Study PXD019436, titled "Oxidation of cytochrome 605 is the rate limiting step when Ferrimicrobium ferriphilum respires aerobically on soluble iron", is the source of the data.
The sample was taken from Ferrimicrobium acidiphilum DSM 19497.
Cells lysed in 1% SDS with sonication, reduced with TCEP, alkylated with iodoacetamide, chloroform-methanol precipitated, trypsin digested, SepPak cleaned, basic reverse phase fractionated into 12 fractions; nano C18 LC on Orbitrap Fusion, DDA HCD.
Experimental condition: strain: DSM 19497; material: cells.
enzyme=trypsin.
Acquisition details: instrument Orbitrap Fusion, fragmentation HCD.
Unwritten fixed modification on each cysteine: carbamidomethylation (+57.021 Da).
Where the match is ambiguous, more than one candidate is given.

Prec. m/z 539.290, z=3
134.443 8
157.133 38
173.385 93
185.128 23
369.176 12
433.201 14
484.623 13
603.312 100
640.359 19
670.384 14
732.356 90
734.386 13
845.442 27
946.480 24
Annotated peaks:
433.201  y(3)
603.312  y(5)
732.356  y(6)
845.442  y(7)
946.480  y(8)
185.128  b(2)
670.384  b(7)
157.133  a(2)
Sequence: ALESLGVTLEGLREE
ID confidence: 90%
Elemental formula: C69H118N18O26 | Calculated monoisotopic mass: 1614.8465 Da | Cleavages seen: 6 of 14 | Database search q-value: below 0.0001 | Termini: one end was not made by the enzyme